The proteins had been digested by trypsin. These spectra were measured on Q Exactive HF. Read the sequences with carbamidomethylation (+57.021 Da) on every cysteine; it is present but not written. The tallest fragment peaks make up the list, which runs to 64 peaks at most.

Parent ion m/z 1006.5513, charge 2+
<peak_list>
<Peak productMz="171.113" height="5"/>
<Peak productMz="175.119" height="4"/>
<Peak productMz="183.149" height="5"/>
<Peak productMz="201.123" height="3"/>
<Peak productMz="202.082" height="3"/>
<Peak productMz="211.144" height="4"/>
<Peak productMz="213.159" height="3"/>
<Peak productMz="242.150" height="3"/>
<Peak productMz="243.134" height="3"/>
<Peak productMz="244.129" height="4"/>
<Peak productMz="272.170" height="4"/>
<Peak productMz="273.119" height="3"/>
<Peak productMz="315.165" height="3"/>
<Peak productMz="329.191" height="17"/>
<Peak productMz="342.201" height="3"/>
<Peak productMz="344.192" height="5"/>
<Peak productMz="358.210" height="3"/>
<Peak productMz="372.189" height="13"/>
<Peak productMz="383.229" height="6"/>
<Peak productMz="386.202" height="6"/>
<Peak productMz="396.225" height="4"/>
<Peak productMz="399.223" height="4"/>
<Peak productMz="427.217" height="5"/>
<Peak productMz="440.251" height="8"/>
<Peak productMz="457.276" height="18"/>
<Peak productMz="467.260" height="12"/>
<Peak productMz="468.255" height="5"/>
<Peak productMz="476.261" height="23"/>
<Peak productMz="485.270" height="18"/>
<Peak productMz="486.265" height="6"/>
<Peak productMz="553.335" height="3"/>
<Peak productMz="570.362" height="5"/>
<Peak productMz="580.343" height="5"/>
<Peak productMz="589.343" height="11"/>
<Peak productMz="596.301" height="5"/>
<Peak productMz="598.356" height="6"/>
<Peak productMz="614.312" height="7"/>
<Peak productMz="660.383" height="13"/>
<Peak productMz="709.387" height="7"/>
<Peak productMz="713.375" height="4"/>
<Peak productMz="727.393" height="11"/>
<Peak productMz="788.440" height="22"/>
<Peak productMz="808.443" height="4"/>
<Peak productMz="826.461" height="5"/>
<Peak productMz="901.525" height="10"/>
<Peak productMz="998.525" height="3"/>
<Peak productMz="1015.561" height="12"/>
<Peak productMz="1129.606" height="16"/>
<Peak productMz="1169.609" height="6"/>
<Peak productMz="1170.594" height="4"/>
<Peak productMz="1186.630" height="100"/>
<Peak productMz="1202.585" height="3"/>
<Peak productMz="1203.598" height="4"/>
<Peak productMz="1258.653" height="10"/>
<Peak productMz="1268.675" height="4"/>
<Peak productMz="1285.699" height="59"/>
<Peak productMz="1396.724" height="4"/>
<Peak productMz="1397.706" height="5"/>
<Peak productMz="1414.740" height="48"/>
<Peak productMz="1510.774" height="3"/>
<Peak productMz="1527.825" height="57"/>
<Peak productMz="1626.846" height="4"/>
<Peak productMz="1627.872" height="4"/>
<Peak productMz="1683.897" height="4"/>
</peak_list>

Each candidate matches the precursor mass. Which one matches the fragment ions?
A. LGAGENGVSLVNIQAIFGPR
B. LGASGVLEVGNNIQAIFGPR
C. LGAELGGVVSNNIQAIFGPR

(B)

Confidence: almost certain, 99%
Fragment ions: {"y1": 175.119, "y2": 272.170, "y3": 329.191, "y4": 476.261, "y5": 589.343, "y6": 660.383, "y7": 788.440, "y8": 901.525, "y9": 1015.561, "y10": 1129.606, "y11": 1186.630, "y12": 1285.699, "y13": 1414.740, "y14": 1527.825, "b2": 171.113, "b3": 242.150, "b5": 386.202, "b6": 485.270, "b7": 598.356, "b8": 727.393, "b9": 826.461, "b17": 1683.897, "y9-17": 998.525, "y11-17": 1169.609, "y12-17": 1268.675, "y13-18": 1396.724, "y13-17": 1397.706, "y14-17": 1510.774, "b6-18": 467.260, "b7-18": 580.343, "b8-18": 709.387, "b9-18": 808.443, "a5": 358.210, "a6": 457.276, "a7": 570.362, "internal VL": 213.159, "internal LE": 243.134, "internal SGV": 244.129, "internal GASG": 273.119, "internal ASGV": 315.165, "internal VLE": 342.201, "internal GVLE": 399.223}